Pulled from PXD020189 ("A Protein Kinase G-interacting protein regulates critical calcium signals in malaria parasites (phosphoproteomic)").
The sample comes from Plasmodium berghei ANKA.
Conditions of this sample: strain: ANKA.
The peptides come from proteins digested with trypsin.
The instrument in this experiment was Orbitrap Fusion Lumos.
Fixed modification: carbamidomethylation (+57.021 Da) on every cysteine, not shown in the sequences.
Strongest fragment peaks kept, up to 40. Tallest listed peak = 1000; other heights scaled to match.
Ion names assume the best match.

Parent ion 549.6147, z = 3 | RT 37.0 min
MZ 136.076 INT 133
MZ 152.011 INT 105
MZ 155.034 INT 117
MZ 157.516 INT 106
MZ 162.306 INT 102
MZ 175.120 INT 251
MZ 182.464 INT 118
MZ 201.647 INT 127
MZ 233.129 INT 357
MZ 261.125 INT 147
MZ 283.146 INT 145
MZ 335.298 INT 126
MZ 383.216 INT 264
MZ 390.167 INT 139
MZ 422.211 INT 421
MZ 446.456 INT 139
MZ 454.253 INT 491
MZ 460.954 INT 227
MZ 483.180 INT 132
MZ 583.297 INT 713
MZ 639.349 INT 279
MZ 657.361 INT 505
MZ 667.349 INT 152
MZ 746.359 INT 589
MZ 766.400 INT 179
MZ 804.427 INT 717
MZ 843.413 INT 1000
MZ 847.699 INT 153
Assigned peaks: 175.120 y1+; 383.216 y3+; 454.253 y4+; 583.297 y5+; 746.359 y6+; 843.413 y7+; 422.211 y7++; 657.361 b6+; 804.427 b7+; 283.146 y5-H2O++; 639.349 b6-H2O+; 233.129 int. PY-CO; 261.125 int. PY; 390.167 int. PYE; 136.076 immonium Y
Suggested sequence: KAVQETFPYEAAHR [very strong]
PTMs: none
Monoisotopic mass: 1645.8213 Da
Backbone bonds with an ion: 7 of 13
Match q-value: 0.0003
Organism: Plasmodium berghei
Observed mass: 1645.822 Da
Residues whose order the peaks leave open: K1-T6, A12-H13